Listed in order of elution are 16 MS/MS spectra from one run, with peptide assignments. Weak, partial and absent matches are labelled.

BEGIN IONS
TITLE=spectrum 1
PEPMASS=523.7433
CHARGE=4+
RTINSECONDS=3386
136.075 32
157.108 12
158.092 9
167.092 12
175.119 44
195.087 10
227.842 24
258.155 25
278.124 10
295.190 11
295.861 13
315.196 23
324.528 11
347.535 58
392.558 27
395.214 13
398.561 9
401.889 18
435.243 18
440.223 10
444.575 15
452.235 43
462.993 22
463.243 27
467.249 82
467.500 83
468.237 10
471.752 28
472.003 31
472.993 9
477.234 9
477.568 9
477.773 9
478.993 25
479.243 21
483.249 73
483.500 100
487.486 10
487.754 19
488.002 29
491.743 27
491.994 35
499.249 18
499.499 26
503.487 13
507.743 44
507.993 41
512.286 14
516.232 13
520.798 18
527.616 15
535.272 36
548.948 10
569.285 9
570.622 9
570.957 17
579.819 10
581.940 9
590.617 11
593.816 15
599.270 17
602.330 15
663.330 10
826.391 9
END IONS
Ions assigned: immonium Y at 136.075, y1-H2O at 157.108, y1-NH3 at 158.092, y1 at 175.119, y2-CH4SO at 258.155, b2^2 at 295.190, b5^3 at 324.528, y3-CH4SO at 395.214, y4-CH4SO at 452.235, b8^3 at 477.234, b8^3 M+1 at 477.568, b5-NH3^2 at 477.773, precursor-H3PO4^4 at 499.249, precursor-H3PO4^4 M+1 at 499.499, precursor-CH4SO^4 at 507.743, precursor-CH4SO^4 M+1 at 507.993, y4 at 516.232, b6-H3PO4^2 at 520.798, y5-CH4SO at 599.270, b7-H3PO4^2 at 602.330
Best candidate: (+304.21)-QRPRES(+79.97)YQM(+15.99)GHM(+15.99)R [high]

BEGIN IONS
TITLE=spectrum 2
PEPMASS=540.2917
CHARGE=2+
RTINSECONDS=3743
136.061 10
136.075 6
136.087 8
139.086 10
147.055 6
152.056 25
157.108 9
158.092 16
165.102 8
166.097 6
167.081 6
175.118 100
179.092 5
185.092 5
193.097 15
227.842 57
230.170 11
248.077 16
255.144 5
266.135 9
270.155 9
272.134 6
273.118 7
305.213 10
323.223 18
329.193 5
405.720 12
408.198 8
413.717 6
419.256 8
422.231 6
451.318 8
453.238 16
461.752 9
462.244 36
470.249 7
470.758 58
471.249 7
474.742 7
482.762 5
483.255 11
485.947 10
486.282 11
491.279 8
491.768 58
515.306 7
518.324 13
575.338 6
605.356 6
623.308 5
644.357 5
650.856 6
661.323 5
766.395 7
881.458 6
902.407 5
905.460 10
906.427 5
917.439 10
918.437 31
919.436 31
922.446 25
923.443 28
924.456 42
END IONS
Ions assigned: y1-H2O at 157.108, y1-NH3 at 158.092, y1 at 175.118, y2-H2O at 272.134, y2-NH3 at 273.118, intact tag at 305.213, b1 at 419.256, b2 at 518.324, b3 at 605.356, y6 at 661.323, b6 at 905.460
Best candidate: (+304.21)-NVSGQDR [high]

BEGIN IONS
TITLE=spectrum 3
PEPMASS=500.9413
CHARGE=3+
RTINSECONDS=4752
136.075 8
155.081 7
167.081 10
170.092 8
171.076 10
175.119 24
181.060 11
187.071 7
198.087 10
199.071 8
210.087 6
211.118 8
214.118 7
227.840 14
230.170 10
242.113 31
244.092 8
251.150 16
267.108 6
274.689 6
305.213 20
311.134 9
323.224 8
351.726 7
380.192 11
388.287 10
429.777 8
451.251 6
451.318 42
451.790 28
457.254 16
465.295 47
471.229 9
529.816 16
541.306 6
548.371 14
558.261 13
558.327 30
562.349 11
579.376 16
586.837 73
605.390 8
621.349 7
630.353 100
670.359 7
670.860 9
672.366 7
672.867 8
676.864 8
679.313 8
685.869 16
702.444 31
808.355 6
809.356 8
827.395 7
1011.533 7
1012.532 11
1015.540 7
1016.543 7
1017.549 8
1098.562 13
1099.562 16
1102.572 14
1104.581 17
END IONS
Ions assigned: int PG at 155.081, int GE at 187.071, a2 at 214.118, b2 at 242.113, int GGE at 244.092, y2^2 at 274.689, intact tag at 305.213, b3-H2O at 311.134, y4^2 at 351.726, y5^2 at 429.777, y1 at 451.318, y6^2 at 465.295, y7^2 at 529.816, y2 at 548.371, y8^2 at 558.327, y9^2 at 586.837, y3 at 605.390, y10-H2O^2 at 621.349, y10^2 at 630.353, y11-NH3^2 at 685.869, y4 at 702.444
Best candidate: (+42.01)-AQSGGEARPGPK(+304.21) [very high]

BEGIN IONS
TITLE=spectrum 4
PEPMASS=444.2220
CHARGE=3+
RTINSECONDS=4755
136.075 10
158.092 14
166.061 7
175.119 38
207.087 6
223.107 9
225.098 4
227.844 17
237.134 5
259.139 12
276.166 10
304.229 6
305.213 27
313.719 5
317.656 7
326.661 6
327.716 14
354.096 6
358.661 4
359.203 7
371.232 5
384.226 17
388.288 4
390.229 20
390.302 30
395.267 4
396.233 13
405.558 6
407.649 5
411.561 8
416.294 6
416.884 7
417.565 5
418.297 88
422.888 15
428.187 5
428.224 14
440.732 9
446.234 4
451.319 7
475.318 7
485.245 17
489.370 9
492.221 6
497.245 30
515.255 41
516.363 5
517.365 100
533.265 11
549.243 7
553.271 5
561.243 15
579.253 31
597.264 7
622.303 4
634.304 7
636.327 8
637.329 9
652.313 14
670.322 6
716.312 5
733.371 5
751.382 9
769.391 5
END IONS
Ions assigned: y1-NH3 at 158.092, y1 at 175.119, int HS-H2O at 207.087, int HS at 225.098, int VH at 237.134, y2-NH3 at 259.139, y2 at 276.166, intact tag at 305.213, b3^2 at 327.716, y6-H3PO4^2 at 358.661, y3-CH4SO at 359.203, b4^2 at 371.232, a1 at 390.302, y6^2 at 407.649, precursor-H3PO4^3 at 411.561, b1 at 418.297, precursor-CH4SO^3 at 422.888, a2 at 489.370, y4-H3PO4 at 492.221, b2 at 517.365, y5-H3PO4 at 579.253, y6-H3PO4 at 716.312
Best candidate: (+304.21)-IVHSS(+79.97)M(+15.99)TR [high]; or (+304.21)-IVHS(+79.97)SM(+15.99)TR [very low]
Same sequence; the site is what is uncertain.

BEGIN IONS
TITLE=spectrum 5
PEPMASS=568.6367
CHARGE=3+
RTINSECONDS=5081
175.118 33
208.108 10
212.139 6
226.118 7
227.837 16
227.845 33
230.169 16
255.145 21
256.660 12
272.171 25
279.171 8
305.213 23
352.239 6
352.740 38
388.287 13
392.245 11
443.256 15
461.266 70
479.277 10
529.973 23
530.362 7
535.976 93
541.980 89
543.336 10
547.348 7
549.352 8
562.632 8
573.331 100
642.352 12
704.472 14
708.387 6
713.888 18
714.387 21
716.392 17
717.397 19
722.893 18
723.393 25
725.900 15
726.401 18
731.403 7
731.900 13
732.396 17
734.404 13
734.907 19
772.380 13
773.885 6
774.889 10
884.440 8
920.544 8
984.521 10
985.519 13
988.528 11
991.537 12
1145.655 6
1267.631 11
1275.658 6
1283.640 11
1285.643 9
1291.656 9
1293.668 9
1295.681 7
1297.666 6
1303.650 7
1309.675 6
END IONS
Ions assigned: y1 at 175.118, y2-NH3 at 255.145, y2 at 272.171, intact tag at 305.213, y3^2 at 352.740, b1 at 392.245, b2-H3PO4 at 461.266, precursor-H3PO4^3 at 535.976, precursor-H2O^3 at 562.632, y7^2 at 573.331, y3 at 704.472, y5 at 920.544, y7 at 1145.655
Best candidate: (+304.21)-SS(+79.97)PQTDK(+304.21)PR [very high]

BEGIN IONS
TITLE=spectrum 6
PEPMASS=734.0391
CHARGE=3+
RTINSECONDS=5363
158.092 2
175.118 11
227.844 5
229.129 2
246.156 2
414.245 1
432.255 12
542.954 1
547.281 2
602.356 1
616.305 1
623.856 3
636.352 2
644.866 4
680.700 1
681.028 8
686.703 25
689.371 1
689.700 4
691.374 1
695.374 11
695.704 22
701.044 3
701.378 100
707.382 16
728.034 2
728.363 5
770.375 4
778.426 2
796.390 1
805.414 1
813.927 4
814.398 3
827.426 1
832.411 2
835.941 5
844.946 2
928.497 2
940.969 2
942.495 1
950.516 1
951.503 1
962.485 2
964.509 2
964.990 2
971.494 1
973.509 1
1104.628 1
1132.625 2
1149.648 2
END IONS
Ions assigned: y1-NH3 at 158.092, y1 at 175.118, y2-NH3 at 229.129, y2 at 246.156, y4-H2O at 414.245, y4 at 432.255, y5 at 547.281, b3-NH3 at 602.356, y6-H3PO4 at 616.305, b9-NH3^2 at 636.352, b9^2 at 644.866, precursor-H3PO4^3 at 701.378, precursor-H2O^3 at 728.034, precursor-NH3^3 at 728.363, b12-H3PO4^2 at 778.426, y8-H3PO4 at 814.398, b13-H3PO4^2 at 835.941, b16-H3PO4^2 at 964.509, a8 at 1104.628, b8 at 1132.625
Best candidate: (+304.21)-RTGPSLSERPTS(+79.97)DSVAR [moderate]; or (+304.21)-RTGPSLSERPT(+79.97)SDSVAR [very low]
Same sequence; the site is what is uncertain.

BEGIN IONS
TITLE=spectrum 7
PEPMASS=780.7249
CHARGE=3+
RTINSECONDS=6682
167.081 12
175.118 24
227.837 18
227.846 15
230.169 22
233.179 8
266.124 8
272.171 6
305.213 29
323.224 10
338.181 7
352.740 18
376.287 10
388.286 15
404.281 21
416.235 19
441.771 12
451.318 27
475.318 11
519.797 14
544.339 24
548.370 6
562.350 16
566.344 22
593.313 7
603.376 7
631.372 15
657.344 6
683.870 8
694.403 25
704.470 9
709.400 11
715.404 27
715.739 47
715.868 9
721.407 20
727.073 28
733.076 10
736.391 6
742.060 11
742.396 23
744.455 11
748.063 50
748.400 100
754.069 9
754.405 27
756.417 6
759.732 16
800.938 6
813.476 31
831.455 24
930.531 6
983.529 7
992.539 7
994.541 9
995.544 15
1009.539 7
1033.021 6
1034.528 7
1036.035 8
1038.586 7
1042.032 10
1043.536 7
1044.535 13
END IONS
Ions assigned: y1 at 175.118, intact tag at 305.213, y3^2 at 352.740, a1 at 376.287, b1 at 404.281, b2 at 475.318, b3-H2O at 544.339, b3 at 562.350, y3 at 704.470, precursor-H3PO4^3 at 748.063, precursor-H3PO4^3 M+1 at 748.400, b15-H3PO4^2 at 1034.528
Best candidate: (+304.21)-VASPSQGQVGS(+79.97)SS(+79.97)PK(+304.21)R [very low]; or (+304.21)-VASPSQGQVGSS(+79.97)S(+79.97)PK(+304.21)R [very low]; or (+304.21)-VAS(+79.97)PSQGQVGSSS(+79.97)PK(+304.21)R [very low]; or (+304.21)-VASPS(+79.97)QGQVGSSS(+79.97)PK(+304.21)R [very low]
Same sequence; the site is what is uncertain.

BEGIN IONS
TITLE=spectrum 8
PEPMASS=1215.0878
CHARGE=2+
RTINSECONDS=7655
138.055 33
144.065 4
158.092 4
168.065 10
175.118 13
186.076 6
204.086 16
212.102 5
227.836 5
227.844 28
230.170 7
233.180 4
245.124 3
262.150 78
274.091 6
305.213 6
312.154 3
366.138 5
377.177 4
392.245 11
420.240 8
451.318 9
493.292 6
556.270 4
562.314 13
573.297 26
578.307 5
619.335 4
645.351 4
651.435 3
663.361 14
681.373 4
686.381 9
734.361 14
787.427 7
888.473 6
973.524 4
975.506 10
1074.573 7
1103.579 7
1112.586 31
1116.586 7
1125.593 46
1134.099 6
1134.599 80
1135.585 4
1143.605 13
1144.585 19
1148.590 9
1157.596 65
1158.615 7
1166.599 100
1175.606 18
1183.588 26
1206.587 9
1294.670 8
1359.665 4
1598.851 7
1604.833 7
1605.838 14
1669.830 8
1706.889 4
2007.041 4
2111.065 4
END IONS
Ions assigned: y1-NH3 at 158.092, y1 at 175.118, y2-NH3 at 245.124, y2 at 262.150, intact tag at 305.213, int PVD at 312.154, y3 at 377.177, b1 at 392.245, b2 at 493.292, y5-NH3 at 556.270, b3-H3PO4 at 562.314, y5 at 573.297, b4-H3PO4 at 663.361, y6 at 686.381, y7 at 787.427, y8 at 888.473, b7-H3PO4 at 973.524, y9 at 975.506, y10 at 1074.573, y12-CH4SO at 1294.670, y15-CH4SO at 1604.833, y15-CH4SO M+1 at 1605.838
Best candidate: (+304.21)-STS(+79.97)TPNVHM(+15.99)VSTTLPVDSR [moderate]; or (+304.21)-STST(+79.97)PNVHM(+15.99)VSTTLPVDSR [very low]
Same sequence; the site is what is uncertain.

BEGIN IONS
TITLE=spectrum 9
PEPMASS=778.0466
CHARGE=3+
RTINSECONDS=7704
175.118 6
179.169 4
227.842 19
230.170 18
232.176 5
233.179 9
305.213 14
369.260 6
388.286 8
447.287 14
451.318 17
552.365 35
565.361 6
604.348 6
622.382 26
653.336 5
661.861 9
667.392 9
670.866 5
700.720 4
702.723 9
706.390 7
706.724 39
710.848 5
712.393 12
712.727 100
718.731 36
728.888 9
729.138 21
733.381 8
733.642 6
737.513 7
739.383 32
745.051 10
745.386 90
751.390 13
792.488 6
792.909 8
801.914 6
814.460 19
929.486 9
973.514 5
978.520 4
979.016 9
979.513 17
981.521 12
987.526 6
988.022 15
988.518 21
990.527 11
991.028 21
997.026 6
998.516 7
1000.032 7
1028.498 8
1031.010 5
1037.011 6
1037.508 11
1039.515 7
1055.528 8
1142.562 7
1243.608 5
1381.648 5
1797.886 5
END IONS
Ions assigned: intact tag at 305.213, b1^2 at 369.260, b3-H3PO4^2 at 447.287, y1 at 451.318, y2 at 552.365, b7-H3PO4^2 at 653.336, y3 at 667.392, b8-H3PO4^2 at 710.848, b1 at 737.513, precursor-H3PO4^3 at 745.386, y4 at 814.460, y5 at 929.486, y6-H3PO4 at 998.516, y7-H3PO4 at 1055.528, y8-H3PO4 at 1142.562, y9-H3PO4 at 1243.608
Best candidate: (+304.21)-K(+304.21)SS(+79.97)TSGS(+79.97)DFDTK(+304.21) [moderate]; or (+304.21)-K(+304.21)S(+79.97)STSGS(+79.97)DFDTK(+304.21) [very low]; or (+304.21)-K(+304.21)SS(+79.97)TS(+79.97)GSDFDTK(+304.21) [very low]
Same sequence; the site is what is uncertain.

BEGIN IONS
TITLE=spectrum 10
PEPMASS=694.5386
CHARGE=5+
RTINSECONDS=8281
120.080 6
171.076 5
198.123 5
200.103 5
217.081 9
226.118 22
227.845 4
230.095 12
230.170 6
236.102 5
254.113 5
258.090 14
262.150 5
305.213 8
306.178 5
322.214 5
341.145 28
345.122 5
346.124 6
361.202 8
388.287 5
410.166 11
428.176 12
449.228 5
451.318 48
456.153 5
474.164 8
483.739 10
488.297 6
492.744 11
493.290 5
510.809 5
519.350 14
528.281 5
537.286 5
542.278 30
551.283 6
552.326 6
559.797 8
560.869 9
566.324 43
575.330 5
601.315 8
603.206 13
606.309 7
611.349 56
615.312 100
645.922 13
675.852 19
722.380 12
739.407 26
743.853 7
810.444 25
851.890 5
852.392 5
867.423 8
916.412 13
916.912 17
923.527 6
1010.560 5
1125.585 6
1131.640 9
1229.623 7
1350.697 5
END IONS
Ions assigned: int QP-CO at 198.123, int AQ at 200.103, int SE at 217.081, int QP at 226.118, int PC(+57.02)-CO at 230.095, int PC(+57.02) at 258.090, intact tag at 305.213, y2^2 at 306.178, b3-H3PO4^2 at 322.214, int PQD at 341.145, int PC(+57.02)S at 345.122, int SEE at 346.124, int PQDS at 428.176, b5-H2O^2 at 449.228, y1 at 451.318, int PC(+57.02)SE at 474.164, b6-H2O^2 at 492.744, b7-H2O^2 at 542.278, b7^2 at 551.283, b8-H3PO4^2 at 566.324, int PC(+57.02)SEE at 603.206, b8-H2O^2 at 606.309, y2 at 611.349, b8^2 at 615.312, y9^2 at 675.852, y3-NH3 at 722.380, y3 at 739.407, b10^2 at 743.853, y4 at 810.444, b12^2 at 851.890, b12^2 M+1 at 852.392, b13-H3PO4^2 at 867.423, b13^2 at 916.412, b13^2 M+1 at 916.912, y5 at 923.527, y6 at 1010.560, y7 at 1125.585, b8-H3PO4 at 1131.640, b8 at 1229.623, y9 at 1350.697
Best candidate: (+304.21)-RIS(+79.97)SSSVQPC(+57.02)SEEVSTPQDSLAQC(+57.02)K(+304.21) [low]; or (+304.21)-RISSSS(+79.97)VQPC(+57.02)SEEVSTPQDSLAQC(+57.02)K(+304.21) [very low]; or (+304.21)-RISSS(+79.97)SVQPC(+57.02)SEEVSTPQDSLAQC(+57.02)K(+304.21) [very low]; or (+304.21)-RISS(+79.97)SSVQPC(+57.02)SEEVSTPQDSLAQC(+57.02)K(+304.21) [very low]
Same sequence; the site is what is uncertain.

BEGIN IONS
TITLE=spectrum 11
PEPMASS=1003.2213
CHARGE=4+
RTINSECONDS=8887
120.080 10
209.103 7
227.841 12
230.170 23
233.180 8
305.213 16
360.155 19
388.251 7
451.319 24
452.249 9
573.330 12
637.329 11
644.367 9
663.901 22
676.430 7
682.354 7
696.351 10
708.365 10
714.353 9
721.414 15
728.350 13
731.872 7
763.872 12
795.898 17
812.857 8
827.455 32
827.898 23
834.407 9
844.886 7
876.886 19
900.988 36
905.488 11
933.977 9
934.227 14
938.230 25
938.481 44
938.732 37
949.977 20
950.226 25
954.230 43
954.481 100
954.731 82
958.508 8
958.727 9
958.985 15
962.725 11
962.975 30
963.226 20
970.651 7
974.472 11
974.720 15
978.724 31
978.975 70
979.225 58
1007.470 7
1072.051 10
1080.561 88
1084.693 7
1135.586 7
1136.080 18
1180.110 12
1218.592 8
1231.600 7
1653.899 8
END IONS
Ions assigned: immonium F at 120.080, intact tag at 305.213, int PFD at 360.155, y1 at 451.319, b1 at 452.249, b3-CH4SO at 573.330, b3 at 637.329, b4-CH4SO at 644.367, y6^2 at 663.901, b4 at 708.365, y7^2 at 721.414, b13-H3PO4^2 at 812.857, y9^2 at 827.455, b6-H3PO4 at 834.407, b14-H3PO4^2 at 876.886, y10^2 at 900.988, y11^2 at 958.508, y3 at 970.651, precursor-H3PO4^4 at 978.724, precursor-H3PO4^4 M+1 at 978.975, precursor-H3PO4^4 M+2 at 979.225, y13-NH3^2 at 1072.051, y13^2 at 1080.561, y4 at 1084.693, y14-NH3^2 at 1136.080, y15^2 at 1180.110, y9 at 1653.899
Best candidate: (+304.21)-M(+15.99)GQAGS(+79.97)TISNS(+79.97)HAQPFDFPDDNQNSK(+304.21)K(+304.21) [very low]; or (+304.21)-M(+15.99)GQAGS(+79.97)TIS(+79.97)NSHAQPFDFPDDNQNSK(+304.21)K(+304.21) [very low]; or (+304.21)-M(+15.99)GQAGS(+79.97)T(+79.97)ISNSHAQPFDFPDDNQNSK(+304.21)K(+304.21) [very low]; or (+304.21)-M(+15.99)GQAGST(+79.97)ISNS(+79.97)HAQPFDFPDDNQNSK(+304.21)K(+304.21) [very low]
Same sequence; the site is what is uncertain.

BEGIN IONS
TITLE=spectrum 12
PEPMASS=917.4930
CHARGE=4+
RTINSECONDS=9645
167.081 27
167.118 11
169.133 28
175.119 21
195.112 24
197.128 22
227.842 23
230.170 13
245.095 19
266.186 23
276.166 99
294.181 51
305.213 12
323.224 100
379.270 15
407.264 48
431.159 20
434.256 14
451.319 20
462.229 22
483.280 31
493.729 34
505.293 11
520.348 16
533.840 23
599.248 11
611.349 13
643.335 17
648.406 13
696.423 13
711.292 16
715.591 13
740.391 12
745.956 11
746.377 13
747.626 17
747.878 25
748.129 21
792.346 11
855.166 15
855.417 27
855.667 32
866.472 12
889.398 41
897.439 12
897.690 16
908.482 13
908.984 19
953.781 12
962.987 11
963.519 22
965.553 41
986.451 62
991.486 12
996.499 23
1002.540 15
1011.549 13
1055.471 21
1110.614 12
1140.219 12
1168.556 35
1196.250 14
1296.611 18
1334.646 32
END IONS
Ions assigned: y1 at 175.119, intact tag at 305.213, b1 at 434.256, b4^2 at 533.840, b7^2 at 696.423, b8^2 at 745.956, y8 at 866.472, y9 at 963.519, b13-H2O^2 at 1002.540, b13^2 at 1011.549, b15^2 at 1110.614, y12 at 1334.646
Best candidate: (+304.21)-ETVK(+304.21)PVEVEEGESVVLPC(+57.02)NPPPSAEPLR [high]

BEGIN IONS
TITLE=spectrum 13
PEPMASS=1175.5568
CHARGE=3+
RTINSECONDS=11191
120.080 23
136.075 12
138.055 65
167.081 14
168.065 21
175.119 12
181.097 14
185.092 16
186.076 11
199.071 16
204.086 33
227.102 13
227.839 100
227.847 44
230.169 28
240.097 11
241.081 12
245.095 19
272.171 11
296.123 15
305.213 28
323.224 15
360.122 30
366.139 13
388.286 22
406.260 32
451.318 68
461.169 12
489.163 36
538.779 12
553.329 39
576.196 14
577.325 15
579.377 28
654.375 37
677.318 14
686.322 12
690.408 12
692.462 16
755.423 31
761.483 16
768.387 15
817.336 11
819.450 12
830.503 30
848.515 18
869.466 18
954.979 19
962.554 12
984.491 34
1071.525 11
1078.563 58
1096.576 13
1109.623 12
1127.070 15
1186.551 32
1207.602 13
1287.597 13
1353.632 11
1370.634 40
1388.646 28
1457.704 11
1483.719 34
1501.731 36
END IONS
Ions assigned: immonium F at 120.080, int PM(+15.99) at 245.095, intact tag at 305.213, int PM(+15.99)D at 360.122, b1 at 406.260, y1 at 451.318, int PM(+15.99)DE at 489.163, b2 at 553.329, int PM(+15.99)DES at 576.196, y2 at 579.377, b3 at 654.375, y3 at 692.462, b4 at 755.423, y4-H3PO4 at 761.483, y10^2 at 768.387, y5-H3PO4 at 848.515, b5 at 869.466, y6-H3PO4 at 962.554, b6 at 984.491, b7 at 1071.525, y7-H3PO4 at 1109.623, b8 at 1186.551, y7 at 1207.602, b9 at 1287.597, b10-H2O at 1370.634, b10 at 1388.646, b11-H2O at 1483.719, b11 at 1501.731
Best candidate: (+304.21)-TFTTNDSDTTIPM(+15.99)DESLQFNSS(+79.97)LQK(+304.21) [high]

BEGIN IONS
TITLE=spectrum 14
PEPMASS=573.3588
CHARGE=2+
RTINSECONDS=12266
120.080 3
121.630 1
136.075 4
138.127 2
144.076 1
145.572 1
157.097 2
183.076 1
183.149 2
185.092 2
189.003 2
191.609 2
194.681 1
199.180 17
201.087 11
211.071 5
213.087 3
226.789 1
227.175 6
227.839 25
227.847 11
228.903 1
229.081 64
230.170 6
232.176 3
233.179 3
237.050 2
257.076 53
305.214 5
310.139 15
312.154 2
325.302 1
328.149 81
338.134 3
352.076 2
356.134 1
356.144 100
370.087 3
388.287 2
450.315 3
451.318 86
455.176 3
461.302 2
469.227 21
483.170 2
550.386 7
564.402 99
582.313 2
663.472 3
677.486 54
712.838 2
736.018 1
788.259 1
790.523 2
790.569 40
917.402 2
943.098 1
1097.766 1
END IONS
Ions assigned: int IL-CO at 199.180, int IL at 227.175, intact tag at 305.214, a3 at 328.149, b3-H2O at 338.134, b3 at 356.144, y1 at 451.318, b4 at 469.227, y2 at 564.402, b5 at 582.313, y3 at 677.486, y4 at 790.569
Best candidate: (+42.01)-PSEILLK(+304.21) [high]

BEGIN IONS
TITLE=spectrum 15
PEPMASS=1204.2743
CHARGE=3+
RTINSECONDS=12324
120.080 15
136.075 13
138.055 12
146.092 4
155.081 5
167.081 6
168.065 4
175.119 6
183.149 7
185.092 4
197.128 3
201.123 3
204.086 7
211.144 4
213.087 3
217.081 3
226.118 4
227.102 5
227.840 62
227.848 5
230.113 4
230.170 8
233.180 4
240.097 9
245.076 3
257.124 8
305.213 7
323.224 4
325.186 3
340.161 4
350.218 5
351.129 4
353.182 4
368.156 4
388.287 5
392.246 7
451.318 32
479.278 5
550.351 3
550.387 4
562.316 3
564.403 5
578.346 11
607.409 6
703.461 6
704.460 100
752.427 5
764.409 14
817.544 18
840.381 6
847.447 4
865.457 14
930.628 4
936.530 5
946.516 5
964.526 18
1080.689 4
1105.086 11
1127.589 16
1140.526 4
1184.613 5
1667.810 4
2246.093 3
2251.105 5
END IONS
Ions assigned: immonium Y at 136.075, int PG at 155.081, int LP-CO at 183.149, int TV at 201.123, int LP at 211.144, int DE-CO at 217.081, int TQ at 230.113, int DE at 245.076, int QQ at 257.124, intact tag at 305.213, b1 at 392.246, y1 at 451.318, b2 at 479.278, a3 at 550.351, y2 at 550.387, b3 at 578.346, y3 at 607.409, y4 at 704.460, b5 at 764.409, y5 at 817.544, b6-H2O at 847.447, b6 at 865.457, y6 at 930.628, a7 at 936.530, b7-H2O at 946.516, b7 at 964.526, b8 at 1127.589, b9 at 1184.613, b14-H3PO4 at 1667.810
Best candidate: (+304.21)-SSVGETVYGGS(+79.97)DELSDDITQQQLLPGVK(+304.21) [moderate]; or (+304.21)-SSVGETVYGGSDELS(+79.97)DDITQQQLLPGVK(+304.21) [very low]; or (+304.21)-SSVGETVYGGSDELSDDIT(+79.97)QQQLLPGVK(+304.21) [very low]
Same sequence; the site is what is uncertain.

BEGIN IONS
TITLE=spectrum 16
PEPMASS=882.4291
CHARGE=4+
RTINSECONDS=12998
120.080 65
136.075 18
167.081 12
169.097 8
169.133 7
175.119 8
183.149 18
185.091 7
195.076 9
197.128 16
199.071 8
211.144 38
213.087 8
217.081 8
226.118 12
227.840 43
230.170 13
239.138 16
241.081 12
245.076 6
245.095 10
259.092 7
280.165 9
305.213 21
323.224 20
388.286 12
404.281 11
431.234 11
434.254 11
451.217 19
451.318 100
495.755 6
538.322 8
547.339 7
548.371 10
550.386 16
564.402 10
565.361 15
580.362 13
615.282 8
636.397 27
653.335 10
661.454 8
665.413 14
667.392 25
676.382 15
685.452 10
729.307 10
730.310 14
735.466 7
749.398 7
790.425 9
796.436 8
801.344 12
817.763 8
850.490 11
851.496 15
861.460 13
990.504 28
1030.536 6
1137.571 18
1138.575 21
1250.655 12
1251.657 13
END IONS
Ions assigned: immonium F at 120.080, intact tag at 305.213, b1 at 434.254, y1 at 451.318, b2 at 547.339, y2 at 580.362, y3 at 667.392, b3 at 676.382, b4 at 790.425, y4 at 796.436, b5 at 861.460, b6 at 990.504, y6 at 1030.536, b7 at 1137.571, b7 M+1 at 1138.575, b8 at 1250.655, b8 M+1 at 1251.657
Best candidate: (+304.21)-ELENAEFIPM(+15.99)PDS(+79.97)PSPLSAAFSESEK(+304.21) [low]; or (+304.21)-ELENAEFIPM(+15.99)PDSPS(+79.97)PLSAAFSESEK(+304.21) [low]; or (+304.21)-ELENAEFIPM(+15.99)PDSPSPLS(+79.97)AAFSESEK(+304.21) [very low]
Same sequence; the site is what is uncertain.

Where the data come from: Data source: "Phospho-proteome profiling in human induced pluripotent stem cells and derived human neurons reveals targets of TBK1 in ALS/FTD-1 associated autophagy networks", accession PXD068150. The biological source of the sample is Homo sapiens. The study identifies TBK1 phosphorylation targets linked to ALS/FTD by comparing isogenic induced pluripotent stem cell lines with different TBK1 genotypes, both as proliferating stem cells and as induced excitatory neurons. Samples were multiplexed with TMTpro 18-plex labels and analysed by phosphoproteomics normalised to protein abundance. Sample conditions: method: TMTpro 18-plex, Orbitrap HCD MS2. The sample was digested using trypsin. The experiment used HCD for fragmentation.